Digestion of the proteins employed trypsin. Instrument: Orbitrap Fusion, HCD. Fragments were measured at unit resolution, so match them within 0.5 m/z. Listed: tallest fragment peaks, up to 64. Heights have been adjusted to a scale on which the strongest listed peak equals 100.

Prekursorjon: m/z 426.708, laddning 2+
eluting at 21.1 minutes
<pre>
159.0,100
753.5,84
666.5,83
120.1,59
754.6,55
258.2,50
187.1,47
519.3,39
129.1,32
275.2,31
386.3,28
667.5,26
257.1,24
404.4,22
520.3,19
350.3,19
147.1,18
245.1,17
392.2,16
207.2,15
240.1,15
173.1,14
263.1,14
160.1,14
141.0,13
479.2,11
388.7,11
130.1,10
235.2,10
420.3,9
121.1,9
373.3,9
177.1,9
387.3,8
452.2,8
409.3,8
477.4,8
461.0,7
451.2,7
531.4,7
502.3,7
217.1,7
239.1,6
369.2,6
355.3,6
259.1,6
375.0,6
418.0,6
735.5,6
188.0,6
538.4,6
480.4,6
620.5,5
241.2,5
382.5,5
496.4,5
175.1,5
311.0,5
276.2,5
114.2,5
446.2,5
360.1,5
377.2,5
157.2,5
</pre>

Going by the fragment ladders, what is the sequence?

The 2+ precursor ion, m/z 426.708, has neutral mass 851.401 Da.

From a start of water plus a proton (19.018), the y ions read from the C-terminal end:
y1 147.1: +128.1 = K/Q
y2 275.2: +128.1 = K/Q
y3 404.4: +129.2 = E
y4 519.3: +114.9 = D
y5 666.5: +147.2 = F
y6 753.5: +87.0 = S
Remaining mass between the last y ion and MH+: 98.9 = V

It matches VSFDEQK, which is 851.402 Da by calculation. The mass differences alone cannot distinguish K from Q.

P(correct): 99%
Ion assignments:
- imm(F), 120.1
- y1-H2O, 129.1
- y1, 147.1
- a2, 159.0
- b2, 187.1
- y2-H2O, 257.1
- y2, 275.2
- y6^2, 377.2
- y3-H2O, 386.3
- y3-H2O iso1, 387.3
- y3, 404.4
- y4-NH3, 502.3
- y4, 519.3
- y5, 666.5
- y5 iso1, 667.5
- y6-H2O, 735.5
- y6, 753.5